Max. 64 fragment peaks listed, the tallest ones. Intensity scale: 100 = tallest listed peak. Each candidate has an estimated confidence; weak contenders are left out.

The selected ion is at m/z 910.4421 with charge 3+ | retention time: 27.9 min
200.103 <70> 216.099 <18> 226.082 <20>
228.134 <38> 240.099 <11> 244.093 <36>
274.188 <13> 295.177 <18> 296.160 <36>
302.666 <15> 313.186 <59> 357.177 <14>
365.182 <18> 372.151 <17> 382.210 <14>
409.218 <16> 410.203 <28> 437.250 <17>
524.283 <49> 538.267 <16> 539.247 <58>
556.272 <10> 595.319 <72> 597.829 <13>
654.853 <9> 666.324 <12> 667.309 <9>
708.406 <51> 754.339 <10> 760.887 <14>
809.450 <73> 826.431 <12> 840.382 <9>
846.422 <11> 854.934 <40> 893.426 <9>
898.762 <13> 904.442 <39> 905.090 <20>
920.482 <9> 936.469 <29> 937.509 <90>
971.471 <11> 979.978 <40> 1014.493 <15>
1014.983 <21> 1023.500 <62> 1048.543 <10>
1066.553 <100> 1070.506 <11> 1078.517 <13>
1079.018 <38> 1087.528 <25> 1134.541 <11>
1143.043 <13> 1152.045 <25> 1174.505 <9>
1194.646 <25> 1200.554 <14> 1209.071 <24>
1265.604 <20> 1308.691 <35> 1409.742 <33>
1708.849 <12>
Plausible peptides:
- QALNEQSSYGNQTNKEQTLASYVR (confident, 99%)
Precursor error: -0.3 ppm | Explained intensity: 93% | Bonds covered: 20 of 23 | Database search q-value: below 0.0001 | Source protein: Dynein light chain (EmuJ_000683300, A0A068YAT4) | Location: 30-53 | Taxon: Echinococcus multilocularis | Precursor neutral mass: 2728.304 Da | Stretches of unproven order: Q1-A2, N11-Q12, V23-R24
Fragment assignments: 200.103 b2, 216.099 QS internal, 226.082 NE-H2O internal, 228.134 LN internal, 244.093 NE internal, 274.188 y2, 295.177 b3-H2O, 296.160 b3-NH3, 313.186 b3, 357.177 LNE internal, 372.151 NEQ internal, 409.218 b4-H2O, 410.203 b4-NH3, 437.250 y3, 524.283 y4, 538.267 b5-H2O, 539.247 b5-NH3, 556.272 b5, 595.319 y5, 597.829 y10++, 654.853 y11++, 666.324 b6-H2O, 667.309 b6-NH3, 708.406 y6, 754.339 b7-NH3, 760.887 y13-NH3++, 809.450 y7, 826.431 y14++, 840.382 b8-H2O, 846.422 y15-NH3++, 854.934 y15++, 904.442 parent-H2O+++, 920.482 y8-NH3, 936.469 y16++, 937.509 y8, 971.471 y17-NH3++, 979.978 y17++, 1014.493 y18-H2O++, 1014.983 y18-NH3++, 1023.500 y18++, 1048.543 y9-H2O, 1066.553 y9, 1078.517 y19-H2O++, 1079.018 y19-NH3++, 1087.528 y19++, 1143.043 y20-H2O++, 1152.045 y20++, 1174.505 b11-H2O, 1194.646 y10, 1200.554 y21-NH3++, 1209.071 y21++, 1265.604 y22++, 1308.691 y11, 1409.742 y12, 1708.849 y15

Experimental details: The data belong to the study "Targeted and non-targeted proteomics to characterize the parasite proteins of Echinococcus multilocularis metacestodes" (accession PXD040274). In terms of species, the sample is from Echinococcus multilocularis. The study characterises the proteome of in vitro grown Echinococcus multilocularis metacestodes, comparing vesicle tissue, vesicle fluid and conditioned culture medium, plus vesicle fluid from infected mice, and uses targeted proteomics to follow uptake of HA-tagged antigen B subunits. Recorded for this sample: material: metacestode vesicle tissue; method: nanoLC C18, Q Exactive, data-dependent label-free. Protease for the digest: trypsin. Fragmentation was carried out by HCD.